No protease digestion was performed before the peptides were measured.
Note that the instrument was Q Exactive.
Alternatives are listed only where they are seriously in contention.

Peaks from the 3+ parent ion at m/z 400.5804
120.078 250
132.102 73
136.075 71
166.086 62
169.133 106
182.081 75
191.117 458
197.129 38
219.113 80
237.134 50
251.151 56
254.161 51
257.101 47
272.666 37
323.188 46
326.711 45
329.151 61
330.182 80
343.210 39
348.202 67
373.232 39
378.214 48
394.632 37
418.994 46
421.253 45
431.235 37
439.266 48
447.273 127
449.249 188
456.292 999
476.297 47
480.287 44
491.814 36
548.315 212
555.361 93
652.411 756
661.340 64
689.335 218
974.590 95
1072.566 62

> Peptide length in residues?
11 residues long.

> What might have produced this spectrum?
1. TPLHVPVPRAL	99%

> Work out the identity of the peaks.
132.102 y(1), 169.133 int VP-CO, 197.129 int VP, 237.134 int HV, 251.151 int LH, 254.161 int PR, 323.188 b(6)^2, 326.711 y(6)^2, 348.202 int PLH, 421.253 b(8)^2, 431.235 b(4)-H2O, 439.266 y(4)-NH3, 447.273 int PLHV, 449.249 b(4), 456.292 y(4), 548.315 b(5), 555.361 y(5), 652.411 y(6)

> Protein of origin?
Transcription factor ETV6 (ETV6, P41212), residues 31 to 41.